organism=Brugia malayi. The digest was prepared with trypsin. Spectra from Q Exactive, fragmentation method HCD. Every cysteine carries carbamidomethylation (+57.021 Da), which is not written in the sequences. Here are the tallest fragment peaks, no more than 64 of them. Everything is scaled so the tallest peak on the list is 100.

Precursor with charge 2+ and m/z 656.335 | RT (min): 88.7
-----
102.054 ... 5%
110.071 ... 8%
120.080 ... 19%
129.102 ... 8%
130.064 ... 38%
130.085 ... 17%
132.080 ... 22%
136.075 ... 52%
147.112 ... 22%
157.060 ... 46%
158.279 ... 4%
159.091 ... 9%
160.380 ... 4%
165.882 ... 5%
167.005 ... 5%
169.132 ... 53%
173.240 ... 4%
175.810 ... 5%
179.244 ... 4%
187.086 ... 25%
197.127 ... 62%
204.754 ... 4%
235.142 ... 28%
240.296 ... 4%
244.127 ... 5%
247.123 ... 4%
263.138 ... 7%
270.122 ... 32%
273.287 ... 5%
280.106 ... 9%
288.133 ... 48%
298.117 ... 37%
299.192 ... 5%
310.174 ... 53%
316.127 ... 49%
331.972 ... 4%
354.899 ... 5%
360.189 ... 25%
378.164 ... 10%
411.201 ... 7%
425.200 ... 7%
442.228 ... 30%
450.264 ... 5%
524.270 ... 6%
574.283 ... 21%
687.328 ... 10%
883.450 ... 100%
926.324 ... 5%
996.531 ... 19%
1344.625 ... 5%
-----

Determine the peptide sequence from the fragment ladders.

The neutral mass calculated from the precursor m/z 656.335 and charge 2+ is 1310.655 Da.

Reading the y ions from the C-terminus, with water plus a proton (19.018) as the start:
y1 147.112: +128.094 = K
y2 310.174: +163.062 = Y
y3 425.200: +115.026 = D
y4 524.270: +99.070 = V
y5 687.328: +163.058 = Y
y7 883.450: +196.122 = possibly P + V (order not shown)
y8 996.531: +113.081 = L/I
Beyond the last y ion, up to the whole peptide (MH+): 315.13 = possibly E + W (order not shown)

Reading, N- to C-terminus: {315.13}L{196.122}YVDYK (unresolved stretches are given as masses). L is written for L/I.

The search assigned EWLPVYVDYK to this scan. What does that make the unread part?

EW accounts for the 315.13 gap (calc. 315.122).
PV accounts for the 196.122 gap (calc. 196.121).
Whole peptide: calculated 1310.655 Da, measured 1310.655.

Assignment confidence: 0.99
Explained peaks: 883.450 = y7, 197.127 = int. PV, 169.132 = int. PV-CO, 310.174 = y2, 136.075 = Imm-Y, 316.127 = b2, 288.133 = a2, 298.117 = b2-H2O, 442.228 = y7 2+, 235.142 = int. VY-CO, 360.189 = int. PVY, 147.112 = y1, 574.283 = int. PVYVD, 996.531 = y8, 130.085 = y1-NH3, 378.164 = int. YVD, 687.328 = y5, 159.091 = Imm-W, 129.102 = y1-H2O, 425.200 = y3, 411.201 = b3-H2O, 263.138 = int. VY, 524.270 = y4, 102.054 = a1